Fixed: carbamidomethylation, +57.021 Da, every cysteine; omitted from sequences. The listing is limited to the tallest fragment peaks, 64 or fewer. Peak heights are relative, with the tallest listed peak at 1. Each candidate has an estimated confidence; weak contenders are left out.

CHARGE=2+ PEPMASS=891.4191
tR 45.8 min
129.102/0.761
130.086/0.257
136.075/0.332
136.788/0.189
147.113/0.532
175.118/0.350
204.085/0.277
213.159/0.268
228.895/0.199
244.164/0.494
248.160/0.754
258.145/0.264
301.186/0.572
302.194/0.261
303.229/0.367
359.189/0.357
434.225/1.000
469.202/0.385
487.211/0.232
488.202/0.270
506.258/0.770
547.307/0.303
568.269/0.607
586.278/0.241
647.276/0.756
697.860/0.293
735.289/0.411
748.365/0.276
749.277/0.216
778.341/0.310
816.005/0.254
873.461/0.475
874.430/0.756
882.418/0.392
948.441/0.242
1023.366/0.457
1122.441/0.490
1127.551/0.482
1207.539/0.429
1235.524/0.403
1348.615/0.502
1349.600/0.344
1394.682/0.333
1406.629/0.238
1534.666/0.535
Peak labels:
  129.102 y1-H2O
  130.086 y1-NH3
  136.075 Y immonium
  147.113 y1
  248.160 y2
  359.189 y3-H2O
  434.225 y4
  488.202 b4
  547.307 y5
  882.418 prec-H2O 2+
  1023.366 b8
  1122.441 b9
  1207.539 a10
  1235.524 b10
  1348.615 b11
  1534.666 b13
Suggested sequence: NGCRPYCDVLIGETK (near certain, 99%)
Modifications: only the fixed ones
Calculated mass: 1780.8236 Da
Error: +0.0 ppm
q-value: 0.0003
Protein match: Auxilin (DNAJC6, O75061)
Location: 249-263
Protein's organism: Homo sapiens
Measured neutral mass: 1780.824 Da
Order not shown by the fragments: N1-R4, P5-D8, G12-E13

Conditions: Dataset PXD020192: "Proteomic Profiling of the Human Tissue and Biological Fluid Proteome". Species of origin: Homo sapiens. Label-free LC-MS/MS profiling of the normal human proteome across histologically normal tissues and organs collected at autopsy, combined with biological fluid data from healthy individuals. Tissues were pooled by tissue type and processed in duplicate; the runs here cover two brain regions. Conditions of this sample: material: frontal cortex; clinical group: normal. Digestion: trypsin. Instrument: Q Exactive HF; fragmentation: HCD.